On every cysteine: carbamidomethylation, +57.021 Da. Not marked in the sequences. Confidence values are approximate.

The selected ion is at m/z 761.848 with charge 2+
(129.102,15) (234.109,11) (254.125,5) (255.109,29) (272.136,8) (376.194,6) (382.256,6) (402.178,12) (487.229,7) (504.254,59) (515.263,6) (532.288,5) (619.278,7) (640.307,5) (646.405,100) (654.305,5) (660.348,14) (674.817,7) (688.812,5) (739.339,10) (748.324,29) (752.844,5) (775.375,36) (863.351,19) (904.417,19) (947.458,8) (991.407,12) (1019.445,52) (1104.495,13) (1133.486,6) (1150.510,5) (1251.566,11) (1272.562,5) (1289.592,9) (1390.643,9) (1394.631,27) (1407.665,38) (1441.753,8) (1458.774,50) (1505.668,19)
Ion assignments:
y2	234.109
y4	504.254
y5	619.278
y6	748.324
y7	863.351
y8	991.407
y9	1104.495
y10	1251.566
y11	1407.665
b2	272.136
b4	532.288
b5	660.348
b6	775.375
b7	904.417
b8	1019.445
b9	1133.486
b10	1289.592
b11++	688.812
y4-NH3	487.229
y11-NH3	1390.643
b2-H2O	254.125
b2-NH3	255.109
b3-NH3	402.178
b4-NH3	515.263
b10-NH3	1272.562
p-H2O++	752.844
Proposed sequence: DRFLQDEDNRSQ
Confidence: 0.99
Formula: C61H95N21O25
Explained intensity: 61%
Cleavages seen: 11 of 11
Precursor neutral mass: 1521.681 Da
Order taken from the database: none

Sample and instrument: The sample was sourced from Caenorhabditis elegans. Protein cleavage by chymotrypsin.